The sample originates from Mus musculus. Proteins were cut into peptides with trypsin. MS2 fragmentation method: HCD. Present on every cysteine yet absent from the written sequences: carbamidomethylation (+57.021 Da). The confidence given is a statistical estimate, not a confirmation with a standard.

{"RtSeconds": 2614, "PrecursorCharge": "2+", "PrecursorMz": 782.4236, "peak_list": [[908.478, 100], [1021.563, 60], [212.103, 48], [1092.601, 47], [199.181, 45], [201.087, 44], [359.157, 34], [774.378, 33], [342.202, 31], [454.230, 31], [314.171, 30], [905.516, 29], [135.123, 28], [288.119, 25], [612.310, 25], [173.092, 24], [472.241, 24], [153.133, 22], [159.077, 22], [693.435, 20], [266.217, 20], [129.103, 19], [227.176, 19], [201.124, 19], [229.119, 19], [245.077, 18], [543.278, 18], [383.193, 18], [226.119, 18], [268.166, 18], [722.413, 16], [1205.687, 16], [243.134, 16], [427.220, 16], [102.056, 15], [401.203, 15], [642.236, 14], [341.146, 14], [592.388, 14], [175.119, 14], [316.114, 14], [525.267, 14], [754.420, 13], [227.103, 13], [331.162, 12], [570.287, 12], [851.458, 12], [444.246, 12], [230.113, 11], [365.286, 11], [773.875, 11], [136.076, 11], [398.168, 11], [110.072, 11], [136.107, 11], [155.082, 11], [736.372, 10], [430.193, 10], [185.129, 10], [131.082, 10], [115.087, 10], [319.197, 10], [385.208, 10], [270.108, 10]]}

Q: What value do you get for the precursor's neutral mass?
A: 1562.833 Da, found by subtracting 1.00728 from the m/z and multiplying the difference by 2.

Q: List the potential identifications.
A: ASAELALGENNEVLK[Label:13C(6)] 99%

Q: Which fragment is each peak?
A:
ion	m/z
y8	908.478
y9	1021.563
b3-H2O	212.103
y10	1092.601
int(AE)	201.087
b4	359.157
int(EVL)	342.202
b5-H2O	454.230
int(AEL)	314.171
y1-H2O	135.123
int(SAE)	288.119
int(AE-CO)	173.092
b5	472.241
y1	153.133
b2	159.077
y2	266.217
int(EV-CO)	201.124
int(EV)	229.119
b6	543.278
y6	722.413
y11	1205.687
int(EL)	243.134
E immonium	102.056
int(SAEL)	401.203
b4-H2O	341.146
b6-H2O	525.267
a4	331.162
y7	851.458
a5	444.246
b3	230.113
y3	365.286
y1-NH3	136.107
int(LA)	185.129
a2	131.082
int(AELA)	385.208
int(SAE-H2O)	270.108

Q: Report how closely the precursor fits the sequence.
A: theoretical_mz=782.4196; error=+5.1 ppm.

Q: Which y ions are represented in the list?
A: y1, y2, y3, y6, y7, y8, y9, y10 and y11.

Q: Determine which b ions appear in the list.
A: b2, b3, b4, b5 and b6.